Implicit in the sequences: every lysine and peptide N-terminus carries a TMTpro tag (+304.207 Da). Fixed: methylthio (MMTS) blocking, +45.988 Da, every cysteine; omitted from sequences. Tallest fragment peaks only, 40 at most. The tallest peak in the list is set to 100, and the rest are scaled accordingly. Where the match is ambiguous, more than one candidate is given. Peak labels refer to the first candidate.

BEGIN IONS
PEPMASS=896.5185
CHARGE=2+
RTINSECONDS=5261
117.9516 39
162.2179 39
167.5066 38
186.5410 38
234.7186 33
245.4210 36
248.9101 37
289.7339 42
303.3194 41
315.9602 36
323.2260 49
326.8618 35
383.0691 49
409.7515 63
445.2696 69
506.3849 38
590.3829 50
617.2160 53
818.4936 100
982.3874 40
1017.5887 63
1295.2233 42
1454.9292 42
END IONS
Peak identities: 590.3829 (b3 +TAL), 818.4936 (b5 +LD), 1017.5887 (b8 +AAG)
Matches:
1) TALLDAAGVASLLTTA 0.60
Neutral mass: 1791.022 Da

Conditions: Organism(s): Homo sapiens. Sample conditions: strain: LNCaP; material: nuclear lysate. Digest: trypsin. The spectra come from Orbitrap Exploris 480, and fragmentation was by HCD.